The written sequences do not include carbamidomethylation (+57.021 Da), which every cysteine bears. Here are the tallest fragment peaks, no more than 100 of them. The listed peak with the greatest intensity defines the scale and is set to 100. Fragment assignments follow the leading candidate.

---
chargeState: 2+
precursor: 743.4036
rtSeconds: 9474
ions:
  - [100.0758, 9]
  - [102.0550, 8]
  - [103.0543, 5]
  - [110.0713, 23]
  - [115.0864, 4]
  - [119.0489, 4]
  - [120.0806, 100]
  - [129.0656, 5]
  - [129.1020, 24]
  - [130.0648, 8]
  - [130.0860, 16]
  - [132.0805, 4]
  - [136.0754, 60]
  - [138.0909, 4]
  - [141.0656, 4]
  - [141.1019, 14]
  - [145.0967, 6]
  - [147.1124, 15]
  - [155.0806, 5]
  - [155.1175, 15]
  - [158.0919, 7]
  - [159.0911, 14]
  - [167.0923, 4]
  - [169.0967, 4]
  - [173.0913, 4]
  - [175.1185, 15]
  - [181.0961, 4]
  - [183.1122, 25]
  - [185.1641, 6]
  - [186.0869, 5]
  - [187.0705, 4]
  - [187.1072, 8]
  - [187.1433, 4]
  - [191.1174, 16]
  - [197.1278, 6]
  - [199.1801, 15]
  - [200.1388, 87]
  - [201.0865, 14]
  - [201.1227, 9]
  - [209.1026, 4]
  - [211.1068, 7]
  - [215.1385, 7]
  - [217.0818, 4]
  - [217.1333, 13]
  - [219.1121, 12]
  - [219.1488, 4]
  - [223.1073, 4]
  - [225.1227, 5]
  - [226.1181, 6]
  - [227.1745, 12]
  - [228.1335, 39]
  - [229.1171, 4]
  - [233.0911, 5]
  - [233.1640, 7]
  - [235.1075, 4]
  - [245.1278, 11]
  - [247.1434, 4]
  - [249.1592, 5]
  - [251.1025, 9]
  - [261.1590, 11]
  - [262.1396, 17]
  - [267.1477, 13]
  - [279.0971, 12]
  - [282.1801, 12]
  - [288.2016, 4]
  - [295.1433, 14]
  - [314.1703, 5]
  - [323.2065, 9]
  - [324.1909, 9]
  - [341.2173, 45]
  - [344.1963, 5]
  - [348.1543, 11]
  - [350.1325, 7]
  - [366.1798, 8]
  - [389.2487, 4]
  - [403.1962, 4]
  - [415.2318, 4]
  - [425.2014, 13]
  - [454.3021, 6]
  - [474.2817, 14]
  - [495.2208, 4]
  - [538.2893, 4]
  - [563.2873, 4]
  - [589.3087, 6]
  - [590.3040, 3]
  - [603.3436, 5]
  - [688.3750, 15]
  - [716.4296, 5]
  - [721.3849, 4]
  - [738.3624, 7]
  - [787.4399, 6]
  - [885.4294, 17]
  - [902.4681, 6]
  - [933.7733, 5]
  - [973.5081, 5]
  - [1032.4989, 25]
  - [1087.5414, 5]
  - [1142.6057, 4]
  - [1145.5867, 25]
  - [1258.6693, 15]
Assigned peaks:
147.1124 y1
262.1396 y2
425.2014 y3
538.2893 y4
738.3624 y6
885.4294 y7
1032.4989 y8
1145.5867 y9
1258.6693 y10
228.1335 b2
341.2173 b3
454.3021 b4
129.1020 y1-H2O
130.0860 y1-NH3
211.1068 b2-NH3
323.2065 b3-H2O
324.1909 b3-NH3
200.1388 a2
173.0913 internal AE-CO
191.1174 internal FA-CO
199.1801 internal LL-CO
201.0865 internal AE
219.1121 internal FA
227.1745 internal LL
233.1640 internal LF-CO
251.1025 internal YD-CO
261.1590 internal LF
267.1477 internal FF-CO
279.0971 internal YD
295.1433 internal FF
314.1703 internal AEI
348.1543 internal FAE
366.1798 internal FFA
495.2208 internal FFAE
102.0550 imm E
120.0806 imm F
136.0754 imm Y
Leading candidate: NLLLFFAEIYDK, probability 0.99
Molecular formula: C73H108N14O19
Mass error: +0.8 ppm
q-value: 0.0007
Order not shown by the fragments: N1-L2, A7-E8

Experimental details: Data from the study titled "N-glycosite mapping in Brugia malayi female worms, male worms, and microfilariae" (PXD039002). This one is from Brugia malayi. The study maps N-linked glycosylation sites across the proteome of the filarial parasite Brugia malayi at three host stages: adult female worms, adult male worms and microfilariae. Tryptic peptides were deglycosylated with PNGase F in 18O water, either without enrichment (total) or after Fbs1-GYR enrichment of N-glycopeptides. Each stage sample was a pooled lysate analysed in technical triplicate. Digestion of the proteins employed trypsin. Fragment spectra were generated by HCD and measured on Q Exactive.